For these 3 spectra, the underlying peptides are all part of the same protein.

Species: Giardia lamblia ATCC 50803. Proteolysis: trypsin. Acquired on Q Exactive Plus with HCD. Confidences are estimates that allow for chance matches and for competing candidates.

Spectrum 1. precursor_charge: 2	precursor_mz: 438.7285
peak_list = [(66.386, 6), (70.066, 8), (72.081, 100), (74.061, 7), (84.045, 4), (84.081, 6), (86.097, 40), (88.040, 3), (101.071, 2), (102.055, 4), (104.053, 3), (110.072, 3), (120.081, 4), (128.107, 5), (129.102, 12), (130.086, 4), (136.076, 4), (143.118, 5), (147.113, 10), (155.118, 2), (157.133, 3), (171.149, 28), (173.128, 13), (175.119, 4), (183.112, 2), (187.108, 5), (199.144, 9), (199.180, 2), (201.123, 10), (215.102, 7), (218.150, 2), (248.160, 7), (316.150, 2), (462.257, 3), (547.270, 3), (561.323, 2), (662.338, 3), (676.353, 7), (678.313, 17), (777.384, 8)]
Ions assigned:
- imm. V, 72.081
- imm. E-H2O, 84.045
- imm. K-NH3, 84.081
- imm. E, 102.055
- imm. M, 104.053
- y1-H2O, 129.102
- y1-NH3, 130.086
- y1, 147.113
- a2, 171.149
- b2, 199.144
- y2-NH3, 201.123
- y2, 218.150
- y5, 547.270
- y6, 678.313
- y7, 777.384
First choice: VVMEEAAK
Conf.: confident
Probably mixed in: VTDVVDTK (2+, m/z 438.74): y2 248.160, b3 316.150, y4 462.257, y5 561.323, y6 676.353

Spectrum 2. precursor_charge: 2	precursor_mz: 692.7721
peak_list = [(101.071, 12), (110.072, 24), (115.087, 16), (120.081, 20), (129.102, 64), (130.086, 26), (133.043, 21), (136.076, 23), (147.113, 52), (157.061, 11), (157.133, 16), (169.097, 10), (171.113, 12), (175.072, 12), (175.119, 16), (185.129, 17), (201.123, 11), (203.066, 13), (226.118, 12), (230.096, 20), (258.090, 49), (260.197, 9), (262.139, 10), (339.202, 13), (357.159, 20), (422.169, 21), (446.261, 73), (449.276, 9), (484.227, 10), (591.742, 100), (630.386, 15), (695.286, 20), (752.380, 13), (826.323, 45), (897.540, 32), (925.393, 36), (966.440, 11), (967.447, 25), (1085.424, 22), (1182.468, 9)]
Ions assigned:
- y1-H2O, 129.102
- y1-NH3, 130.086
- imm. C(cam), 133.043
- y1, 147.113
- a2, 175.072
- b2, 203.066
- y2, 262.139
- internal PC[Carbamidomethyl]V, 357.159
- y3, 422.169
- y9++, 591.742
- y5, 695.286
- y6, 826.323
- y7, 925.393
- y8, 1085.424
- y9, 1182.468
First choice: SDPC[Carbamidomethyl]VMC[Carbamidomethyl]IC[Carbamidomethyl]DK
Conf.: confident

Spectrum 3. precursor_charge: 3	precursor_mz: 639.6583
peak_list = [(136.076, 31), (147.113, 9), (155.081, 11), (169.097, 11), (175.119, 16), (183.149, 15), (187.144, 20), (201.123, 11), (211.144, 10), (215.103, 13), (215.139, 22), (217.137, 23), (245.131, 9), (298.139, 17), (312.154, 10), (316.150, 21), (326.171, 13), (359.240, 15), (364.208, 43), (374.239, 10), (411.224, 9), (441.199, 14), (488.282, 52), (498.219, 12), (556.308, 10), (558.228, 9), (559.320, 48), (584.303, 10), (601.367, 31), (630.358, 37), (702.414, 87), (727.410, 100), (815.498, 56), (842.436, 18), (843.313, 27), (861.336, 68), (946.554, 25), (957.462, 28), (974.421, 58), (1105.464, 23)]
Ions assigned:
- imm. Y, 136.076
- internal GP, 155.081
- internal PA, 169.097
- y1, 175.119
- internal PL-CO, 183.149
- internal TL-CO, 187.144
- internal PL, 211.144
- b2, 215.103
- internal TL, 215.139
- b3-H2O, 298.139
- b3, 316.150
- internal PLD, 326.171
- y3, 359.240
- y7++, 364.208
- b4-H2O, 411.224
- internal PLDD, 441.199
- y4, 488.282
- y5, 559.320
- y11++, 584.303
- y6, 630.358
- y7, 727.410
- y8, 842.436
- y9, 957.462
First choice: VDTLYTGPLDDPAAEAIR
Conf.: confident

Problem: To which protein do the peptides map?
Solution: Elongation factor 2 (GL50803_0017570, A8BU59, Giardia intestinalis).

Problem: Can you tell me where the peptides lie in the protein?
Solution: VVMEEAAK (87-94), VDTLYTGPLDDPAAEAIR (401-418), SDPCVMCICDK (564-574).

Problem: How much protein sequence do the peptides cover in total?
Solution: The peptides include 37 of the 898 residues of the protein (4%).